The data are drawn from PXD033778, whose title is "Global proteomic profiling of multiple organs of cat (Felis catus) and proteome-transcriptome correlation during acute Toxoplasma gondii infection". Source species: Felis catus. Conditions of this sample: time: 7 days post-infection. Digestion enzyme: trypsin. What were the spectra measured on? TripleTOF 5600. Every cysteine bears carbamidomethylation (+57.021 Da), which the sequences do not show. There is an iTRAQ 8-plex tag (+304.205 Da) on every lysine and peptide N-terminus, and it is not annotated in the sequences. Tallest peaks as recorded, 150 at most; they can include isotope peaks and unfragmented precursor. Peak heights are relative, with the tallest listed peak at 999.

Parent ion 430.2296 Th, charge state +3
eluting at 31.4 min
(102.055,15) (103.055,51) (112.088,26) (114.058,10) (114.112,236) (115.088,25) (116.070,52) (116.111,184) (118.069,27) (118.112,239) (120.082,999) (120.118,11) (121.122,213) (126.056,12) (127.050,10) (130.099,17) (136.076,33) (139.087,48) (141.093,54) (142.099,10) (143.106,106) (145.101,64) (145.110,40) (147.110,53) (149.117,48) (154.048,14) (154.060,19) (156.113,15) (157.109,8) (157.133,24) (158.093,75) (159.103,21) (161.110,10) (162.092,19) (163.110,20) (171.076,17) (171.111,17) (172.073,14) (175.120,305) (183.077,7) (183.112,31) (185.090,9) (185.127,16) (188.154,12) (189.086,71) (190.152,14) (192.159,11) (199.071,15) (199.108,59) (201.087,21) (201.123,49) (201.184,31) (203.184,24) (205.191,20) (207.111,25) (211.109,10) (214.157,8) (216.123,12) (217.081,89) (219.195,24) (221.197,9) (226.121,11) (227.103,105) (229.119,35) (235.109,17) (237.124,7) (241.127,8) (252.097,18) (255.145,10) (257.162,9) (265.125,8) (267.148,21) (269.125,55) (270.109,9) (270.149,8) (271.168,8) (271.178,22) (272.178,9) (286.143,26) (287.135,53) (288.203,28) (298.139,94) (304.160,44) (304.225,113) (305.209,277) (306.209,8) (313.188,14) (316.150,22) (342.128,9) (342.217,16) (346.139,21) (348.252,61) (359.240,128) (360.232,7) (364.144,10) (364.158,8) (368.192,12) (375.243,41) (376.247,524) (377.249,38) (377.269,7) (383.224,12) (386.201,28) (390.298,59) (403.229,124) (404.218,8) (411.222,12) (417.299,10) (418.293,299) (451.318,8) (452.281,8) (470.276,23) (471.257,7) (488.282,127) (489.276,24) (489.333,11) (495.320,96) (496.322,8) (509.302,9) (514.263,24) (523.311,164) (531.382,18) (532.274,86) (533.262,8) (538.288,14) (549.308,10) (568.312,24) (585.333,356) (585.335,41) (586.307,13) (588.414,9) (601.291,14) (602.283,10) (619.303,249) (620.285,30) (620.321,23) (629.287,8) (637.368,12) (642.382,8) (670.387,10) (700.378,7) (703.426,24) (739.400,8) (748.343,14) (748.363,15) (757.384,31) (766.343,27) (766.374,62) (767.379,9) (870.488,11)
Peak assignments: 175.120 y1, 304.160 y2, 403.229 y3, 532.274 y4, 619.303 y5, 766.374 y6, 376.247 b1, 523.311 b2, 670.387 b3, 157.109 y1-H2O, 158.093 y1-NH3, 287.135 y2-NH3, 386.201 y3-NH3, 514.263 y4-H2O, 601.291 y5-H2O, 602.283 y5-NH3, 748.363 y6-H2O, 739.400 b4-H2O, 348.252 a1, 495.320 a2, 642.382 a3, 298.139 internal-SEV-H2O, 316.150 internal-SEV, 102.055 imm E, 112.088 imm R-NH3, 114.112 tag reporter, 116.111 tag reporter, 118.112 tag reporter, 120.118 tag reporter, 121.122 tag reporter, 377.249 b1 isotope, 496.322 a2 isotope, 767.379 y6 isotope
Putative IDs:
  AFFSEVER [very high, 99%]
Theoretical neutral mass: 1287.6766 Da; Protein match: Peptidase M24 domain-containing protein (PA2G4, A0ABI7ZN17); Location: 264-271; Residues whose order the peaks leave open: none
Probable second peptide in the scan: ILGDPEALR (3+, m/z 429.92): 288.203 y2, 359.240 y3, 488.282 y4, 531.382 b2, 585.335 y5, 703.426 b4, 757.384 y7